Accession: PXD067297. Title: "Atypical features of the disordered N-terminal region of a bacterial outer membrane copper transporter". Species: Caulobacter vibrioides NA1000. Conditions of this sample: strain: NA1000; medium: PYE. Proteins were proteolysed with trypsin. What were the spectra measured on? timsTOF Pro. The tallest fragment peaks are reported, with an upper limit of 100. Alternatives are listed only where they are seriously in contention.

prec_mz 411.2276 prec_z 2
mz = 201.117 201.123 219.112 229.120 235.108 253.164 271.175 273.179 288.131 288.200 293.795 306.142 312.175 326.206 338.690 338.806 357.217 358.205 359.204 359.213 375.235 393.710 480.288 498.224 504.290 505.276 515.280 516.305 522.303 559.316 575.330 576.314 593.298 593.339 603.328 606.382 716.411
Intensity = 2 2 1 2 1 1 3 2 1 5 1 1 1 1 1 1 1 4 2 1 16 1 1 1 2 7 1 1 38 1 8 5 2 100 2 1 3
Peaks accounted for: 288.200 = y2; 375.235 = y3; 522.303 = y4; 593.339 = y5; 229.120 = b2; 271.175 = y2-NH3; 358.205 = y3-NH3; 504.290 = y4-H2O; 505.276 = y4-NH3; 575.330 = y5-H2O; 576.314 = y5-NH3; 201.123 = a2; 219.112 = internal-AF; 235.108 = internal-FS
Proposed peptides:
- DLAFSLR [confident]
Mods: none
Theoretical neutral mass: 820.4443 Da
Matched intensity: 86%
Cleavages seen: 4 of 6
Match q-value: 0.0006
Protein match: 3-methylmercaptopropionyl-CoA dehydrogenase (CCNA_03504, A0A0H3CCF5)
Taxon: Caulobacter vibrioides
Neutral mass: 820.441 Da
Order taken from the database: D1-L2, L6-R7